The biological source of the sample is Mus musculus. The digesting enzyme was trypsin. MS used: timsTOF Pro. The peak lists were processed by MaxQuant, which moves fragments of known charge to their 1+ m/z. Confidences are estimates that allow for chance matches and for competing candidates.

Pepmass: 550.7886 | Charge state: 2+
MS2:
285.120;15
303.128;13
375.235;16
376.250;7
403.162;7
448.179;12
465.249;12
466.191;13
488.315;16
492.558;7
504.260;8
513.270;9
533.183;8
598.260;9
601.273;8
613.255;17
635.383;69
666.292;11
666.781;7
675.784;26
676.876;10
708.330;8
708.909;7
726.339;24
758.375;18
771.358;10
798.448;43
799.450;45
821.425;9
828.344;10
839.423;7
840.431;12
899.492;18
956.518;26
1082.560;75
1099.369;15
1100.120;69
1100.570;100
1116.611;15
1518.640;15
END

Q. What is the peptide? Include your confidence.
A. SGGTYFLISR
Estimated confidence: 99%
Close rivals: none

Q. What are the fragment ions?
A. b4-H2O = 285.120; b4 = 303.128; y3 = 375.235; b5-H2O = 448.179; b5 = 466.191; y4 = 488.315; b6 = 613.255; y5 = 635.383; b7-H2O = 708.330; b7 = 726.339; y6 = 798.448; b8-H2O = 821.425; b8 = 839.423; y7 = 899.492; y8 = 956.518; precursor = 1100.570

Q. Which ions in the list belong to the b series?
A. b4, b5, b6, b7 and b8.

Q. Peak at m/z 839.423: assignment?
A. m/z 839.423 = b8; the first 8 residues (SGGTYFLI), charge 1+.

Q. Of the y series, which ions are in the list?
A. y3, y4, y5, y6, y7 and y8.

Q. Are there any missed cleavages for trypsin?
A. The peptide contains none.